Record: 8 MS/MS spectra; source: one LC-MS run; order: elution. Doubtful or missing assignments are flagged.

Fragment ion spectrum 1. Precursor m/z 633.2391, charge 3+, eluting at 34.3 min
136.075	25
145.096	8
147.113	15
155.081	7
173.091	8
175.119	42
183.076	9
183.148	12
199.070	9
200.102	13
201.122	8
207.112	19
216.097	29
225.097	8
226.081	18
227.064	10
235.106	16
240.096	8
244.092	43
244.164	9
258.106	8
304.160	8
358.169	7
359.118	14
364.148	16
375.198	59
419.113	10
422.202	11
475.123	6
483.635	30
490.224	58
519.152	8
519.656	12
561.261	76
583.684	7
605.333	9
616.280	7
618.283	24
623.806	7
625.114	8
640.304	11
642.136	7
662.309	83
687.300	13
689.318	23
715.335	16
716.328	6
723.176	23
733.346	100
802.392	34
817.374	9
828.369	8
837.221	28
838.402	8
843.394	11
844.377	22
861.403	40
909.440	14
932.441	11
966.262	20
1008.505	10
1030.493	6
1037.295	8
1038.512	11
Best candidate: NEDPDVNEAQATADAER with an iron(III) ion in place of three protons (+52.911 Da) (unlocalised)
Posterior probability: 0.90
Runners-up: nothing close
Protein: Annexin (100113566, A0A7M7ITC4); Organism: Nasonia vitripennis
Peaks accounted for: internal AT-CO at 145.096, internal AT-H2O at 155.081, internal AT at 173.091, y1 at 175.119, internal AQ at 200.102, a2 at 216.097, b2-H2O at 226.081, b2-NH3 at 227.064, b2 at 244.092, internal ADA at 258.106, y2 at 304.160, y3-NH3 at 358.169, b3 at 359.118, y3 at 375.198, y8-H2O 2+ at 422.202, y4 at 490.224, y5 at 561.261, y6 at 662.309, y7-H2O at 715.335, b6 at 723.176, y7 at 733.346, b7 at 837.221, y8-H2O at 843.394, y8-NH3 at 844.377, y8 at 861.403, y9 at 932.441, b8 at 966.262, b9 at 1037.295

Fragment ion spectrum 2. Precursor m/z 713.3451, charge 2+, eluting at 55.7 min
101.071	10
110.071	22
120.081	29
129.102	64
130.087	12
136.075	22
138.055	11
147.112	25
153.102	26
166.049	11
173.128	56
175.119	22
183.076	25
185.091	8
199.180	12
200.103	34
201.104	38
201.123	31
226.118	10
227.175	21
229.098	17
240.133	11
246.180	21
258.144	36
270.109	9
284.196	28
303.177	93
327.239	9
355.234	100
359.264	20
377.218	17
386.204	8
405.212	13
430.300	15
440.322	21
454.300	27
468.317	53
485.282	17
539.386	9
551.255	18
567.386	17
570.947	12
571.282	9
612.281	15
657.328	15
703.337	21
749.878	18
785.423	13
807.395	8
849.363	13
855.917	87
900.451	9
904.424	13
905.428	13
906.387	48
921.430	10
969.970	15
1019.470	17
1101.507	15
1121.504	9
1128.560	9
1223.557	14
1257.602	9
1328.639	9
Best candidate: SIGFIGHYMDQR as its M+2 isotope
Posterior probability: 0.99
Runners-up: nothing close
Modified residues: none; Intensity explained: 34%; Protein: ATP-citrate synthase (100119651, A0A7M7H182); Organism: Nasonia vitripennis
Peaks accounted for: immonium Q at 101.071, immonium H at 110.071, immonium F at 120.081, immonium Y at 136.075, a2 at 173.128, y1 at 175.119, b2 at 201.123, b3-H2O at 240.133, b3 at 258.144, y2 at 303.177, a4 at 377.218, b4 at 405.212, y10 2+ at 612.281, precursor-H2O 2+ at 703.337, y6 at 849.363, y7 at 906.387, y8 at 1019.470, b10 at 1121.504, y10 at 1223.557

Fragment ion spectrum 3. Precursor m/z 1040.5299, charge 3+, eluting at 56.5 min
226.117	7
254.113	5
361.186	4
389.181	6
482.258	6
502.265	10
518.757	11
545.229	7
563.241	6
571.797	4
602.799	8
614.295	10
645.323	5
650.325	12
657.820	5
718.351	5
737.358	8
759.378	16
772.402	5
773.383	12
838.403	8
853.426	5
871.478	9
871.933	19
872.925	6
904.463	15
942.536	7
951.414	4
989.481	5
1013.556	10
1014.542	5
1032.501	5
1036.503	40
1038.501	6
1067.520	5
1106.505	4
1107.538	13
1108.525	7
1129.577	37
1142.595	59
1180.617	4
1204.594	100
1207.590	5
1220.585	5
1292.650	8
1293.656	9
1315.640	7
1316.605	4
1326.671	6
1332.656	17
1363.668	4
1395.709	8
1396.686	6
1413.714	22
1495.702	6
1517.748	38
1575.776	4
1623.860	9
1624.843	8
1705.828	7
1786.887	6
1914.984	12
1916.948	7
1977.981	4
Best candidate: RPQYVQVAAEPSSPLYQPAPTTSPSQYR as its M+1 isotope
Posterior probability: 0.99
Runners-up: nothing close
Modified residues: none; Intensity explained: 60%
Peaks accounted for: internal PQ at 226.117, internal PQY at 389.181, internal PSSPL at 482.258, internal PLYQ at 502.265, y9 2+ at 518.757, b10 2+ at 571.797, y11 2+ at 602.799, internal PSSPLY at 645.323, y5 at 650.325, y12-H2O 2+ at 657.820, y6 at 737.358, b6 at 772.402, y7 at 838.403, y15 2+ at 853.426, b7 at 871.478, b9 at 1013.556, y9 at 1036.503, y10 at 1107.538, b10 at 1142.595, y11 at 1204.594, y12-NH3 at 1315.640, b12 at 1326.671, y12 at 1332.656, b13-H2O at 1395.709, b13-NH3 at 1396.686, b13 at 1413.714, y13 at 1495.702, b15 at 1623.860, y15 at 1705.828, b16 at 1786.887, b17 at 1914.984

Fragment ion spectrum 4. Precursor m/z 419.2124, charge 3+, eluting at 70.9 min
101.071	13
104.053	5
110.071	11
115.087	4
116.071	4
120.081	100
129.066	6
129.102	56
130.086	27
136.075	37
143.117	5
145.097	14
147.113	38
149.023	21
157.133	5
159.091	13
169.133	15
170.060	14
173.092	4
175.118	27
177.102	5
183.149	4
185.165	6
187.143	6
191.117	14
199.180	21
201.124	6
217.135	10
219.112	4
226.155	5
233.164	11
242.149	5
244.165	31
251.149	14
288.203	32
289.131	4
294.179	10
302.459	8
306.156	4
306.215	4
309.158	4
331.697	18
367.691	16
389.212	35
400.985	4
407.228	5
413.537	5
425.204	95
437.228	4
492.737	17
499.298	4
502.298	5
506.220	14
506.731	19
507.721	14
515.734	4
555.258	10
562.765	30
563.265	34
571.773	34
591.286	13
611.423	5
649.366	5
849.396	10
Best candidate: LIQLLDDYPK with a calcium ion in place of two protons (+37.947 Da) (unlocalised)
Posterior probability: 0.40
Runners-up: none of these (prob. 0.60)
Peaks accounted for: immonium Q at 101.071, y1-H2O at 129.102, y1-NH3 at 130.086, immonium Y at 136.075, y1 at 147.113, a2 at 199.180, y2-H2O at 226.155, y2 at 244.165, y3 at 407.228, precursor-NH3 3+ at 413.537, y8-H2O 2+ at 506.220, y9-H2O 2+ at 562.765, y9-NH3 2+ at 563.265, y9 2+ at 571.773, b7 at 849.396

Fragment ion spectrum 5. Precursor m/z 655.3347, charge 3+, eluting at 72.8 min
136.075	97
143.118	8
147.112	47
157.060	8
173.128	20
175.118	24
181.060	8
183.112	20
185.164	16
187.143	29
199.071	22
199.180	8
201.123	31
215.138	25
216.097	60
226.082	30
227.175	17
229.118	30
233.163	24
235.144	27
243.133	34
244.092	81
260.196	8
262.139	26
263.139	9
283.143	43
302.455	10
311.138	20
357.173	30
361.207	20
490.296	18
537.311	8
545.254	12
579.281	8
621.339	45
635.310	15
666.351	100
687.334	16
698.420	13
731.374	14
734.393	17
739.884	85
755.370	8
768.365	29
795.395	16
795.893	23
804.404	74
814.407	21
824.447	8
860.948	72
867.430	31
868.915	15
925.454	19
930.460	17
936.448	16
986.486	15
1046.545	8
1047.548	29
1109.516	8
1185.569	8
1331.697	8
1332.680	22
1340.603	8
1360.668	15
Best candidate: NELEFSGVKIEN[Deamidated]VEIDK
Posterior probability: 0.80
Runners-up: none of these (prob. 0.20)
Peaks accounted for: y1 at 147.112, internal VE-CO at 201.123, internal EL-CO at 215.138, a2 at 216.097, b2-H2O at 226.082, internal VE at 229.118, internal EL at 243.133, b2 at 244.092, y2 at 262.139, b3 at 357.173, y12 2+ at 666.351, y13-NH3 2+ at 731.374, y13 2+ at 739.884, b14 2+ at 795.395, y14-NH3 2+ at 795.893, y14 2+ at 804.404, y15 2+ at 860.948, y16 2+ at 925.454, b9-H2O at 986.486, y12 at 1331.697

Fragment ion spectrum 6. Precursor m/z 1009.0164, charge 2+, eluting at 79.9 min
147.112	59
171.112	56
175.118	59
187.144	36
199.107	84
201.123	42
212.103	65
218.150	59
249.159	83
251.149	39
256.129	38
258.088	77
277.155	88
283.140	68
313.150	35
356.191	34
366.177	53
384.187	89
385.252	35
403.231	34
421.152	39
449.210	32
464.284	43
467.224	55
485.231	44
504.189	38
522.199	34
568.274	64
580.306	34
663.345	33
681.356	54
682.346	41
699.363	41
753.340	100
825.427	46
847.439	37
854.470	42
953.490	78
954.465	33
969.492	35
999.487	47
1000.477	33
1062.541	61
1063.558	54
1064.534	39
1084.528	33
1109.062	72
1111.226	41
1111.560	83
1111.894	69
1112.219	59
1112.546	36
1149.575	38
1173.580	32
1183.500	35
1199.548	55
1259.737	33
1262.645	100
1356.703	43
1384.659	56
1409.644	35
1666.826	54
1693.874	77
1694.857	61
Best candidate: GFIEQHLQPVIPMFC[Carbamidomethyl]AK as its M+2 isotope
Posterior probability: 0.50
Runners-up: none of these (prob. 0.50)
Peaks accounted for: y1 at 147.112, y2-NH3 at 201.123, y2 at 218.150, y6 at 753.340, b7 at 825.427, b8 at 953.490, precursor-NH3 2+ at 999.487, y9 at 1062.541, y10-NH3 at 1173.580

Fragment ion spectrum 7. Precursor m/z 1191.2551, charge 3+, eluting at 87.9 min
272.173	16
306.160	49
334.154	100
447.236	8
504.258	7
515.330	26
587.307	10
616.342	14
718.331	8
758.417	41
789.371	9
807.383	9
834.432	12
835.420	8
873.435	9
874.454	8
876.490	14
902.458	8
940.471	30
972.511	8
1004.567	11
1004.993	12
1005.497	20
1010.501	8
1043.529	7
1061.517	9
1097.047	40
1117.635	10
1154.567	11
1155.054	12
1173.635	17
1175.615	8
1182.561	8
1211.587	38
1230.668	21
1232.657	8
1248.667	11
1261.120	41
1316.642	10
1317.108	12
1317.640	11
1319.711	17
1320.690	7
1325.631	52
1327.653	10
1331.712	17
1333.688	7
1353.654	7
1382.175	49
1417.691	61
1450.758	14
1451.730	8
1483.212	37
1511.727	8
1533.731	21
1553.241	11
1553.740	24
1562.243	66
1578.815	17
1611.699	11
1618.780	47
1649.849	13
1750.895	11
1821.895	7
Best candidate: FWLGTMALEVNDAIEPDRGTFYAVDQDLNLR as its M+2 isotope
Posterior probability: 0.99
Runners-up: nothing close
Modified residues: none; Intensity explained: 76%; Protein: Regucalcin (100113493, A0A7M7R298); Organism: Nasonia vitripennis
Peaks accounted for: a2 at 306.160, b2 at 334.154, b3 at 447.236, b4 at 504.258, y4 at 515.330, b5-H2O at 587.307, b6-H2O at 718.331, y6 at 758.417, b7-H2O at 789.371, b7 at 807.383, y14 2+ at 834.432, y7 at 873.435, b8-H2O at 902.458, y16 2+ at 940.471, y8 at 972.511, y17 2+ at 1004.993, y17 2+ isotope at 1005.497, y9 at 1043.529, y18 2+ at 1061.517, y19 2+ at 1097.047, y20 2+ at 1154.567, b21 2+ at 1182.561, y21 2+ at 1211.587, y22 2+ at 1261.120, y23-H2O 2+ at 1316.642, y23-NH3 2+ at 1317.108, y23 2+ at 1325.631, y11 at 1353.654, y24 2+ at 1382.175, y25 2+ at 1417.691, y26 2+ at 1483.212, y13 at 1511.727, y27 2+ at 1533.731, y28-H2O 2+ at 1553.241, y28-NH3 2+ at 1553.740, y28 2+ at 1562.243, y29 2+ at 1618.780, y14-H2O at 1649.849

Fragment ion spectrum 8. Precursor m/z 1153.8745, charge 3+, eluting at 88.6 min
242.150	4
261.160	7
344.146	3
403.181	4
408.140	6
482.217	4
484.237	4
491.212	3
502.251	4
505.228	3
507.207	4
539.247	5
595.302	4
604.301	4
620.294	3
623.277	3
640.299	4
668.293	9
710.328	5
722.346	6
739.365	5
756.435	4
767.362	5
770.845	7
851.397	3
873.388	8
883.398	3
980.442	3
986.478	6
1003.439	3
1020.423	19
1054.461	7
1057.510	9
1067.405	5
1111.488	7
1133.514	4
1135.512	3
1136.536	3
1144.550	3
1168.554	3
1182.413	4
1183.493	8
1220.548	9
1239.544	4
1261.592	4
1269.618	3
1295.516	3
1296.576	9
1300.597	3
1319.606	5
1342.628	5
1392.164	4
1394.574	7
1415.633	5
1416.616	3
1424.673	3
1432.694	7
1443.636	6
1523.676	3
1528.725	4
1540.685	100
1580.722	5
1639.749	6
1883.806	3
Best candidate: NMQSDVVYWLN[Deamidated]NHDGPMSVNGFMDNIAFLK as its M+2 isotope
Posterior probability: 0.20
Runners-up: NMQSDVVYWLNN[Deamidated]HDGPMSVNGFMDNIAFLK as its M+2 isotope (prob. 0.20); NMQSDVVYWLNNHDGPMSVN[Deamidated]GFMDNIAFLK as its M+2 isotope (prob. 0.10); none of these (prob. 0.50)
Peaks accounted for, assuming the first: y20 2+ at 1111.488, y11 at 1269.618, y23 2+ at 1342.628, y24 2+ at 1392.164, y25-H2O 2+ at 1432.694

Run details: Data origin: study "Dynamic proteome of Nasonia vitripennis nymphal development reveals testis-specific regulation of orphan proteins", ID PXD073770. Species of origin: Nasonia vitripennis. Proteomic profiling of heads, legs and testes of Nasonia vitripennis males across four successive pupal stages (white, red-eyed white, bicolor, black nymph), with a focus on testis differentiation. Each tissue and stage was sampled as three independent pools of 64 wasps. Proteolytic enzyme: trypsin. Instrument = Q Exactive HF.